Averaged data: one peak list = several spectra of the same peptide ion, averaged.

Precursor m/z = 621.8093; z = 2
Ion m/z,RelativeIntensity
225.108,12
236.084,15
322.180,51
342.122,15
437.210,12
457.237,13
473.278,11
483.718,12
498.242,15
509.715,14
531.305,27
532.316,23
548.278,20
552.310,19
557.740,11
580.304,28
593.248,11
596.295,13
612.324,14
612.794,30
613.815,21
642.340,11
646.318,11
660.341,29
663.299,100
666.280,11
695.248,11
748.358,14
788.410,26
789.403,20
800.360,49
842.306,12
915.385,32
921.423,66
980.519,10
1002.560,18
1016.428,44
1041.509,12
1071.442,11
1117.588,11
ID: LITDHPEDFR
Probability correct: 0.99
Molecular formula: C55H83N15O18
Theoretical neutral mass: 1241.6041 Da
Explained intensity: 50%
Cleavages seen: 6 of 9
Residues the ladder does not order: P6-E7, F9-R10
Annotated peaks: {"322.18": "y2", "437.21": "y3", "663.30": "y5", "800.36": "y6", "915.39": "y7", "1016.43": "y8", "580.30": "b5", "921.42": "b8", "552.31": "a5", "612.79": "parent-H2O 2+", "342.12": "int. PED"}

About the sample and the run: Taxonomy: Zea mays. Fragmentation technique: CID.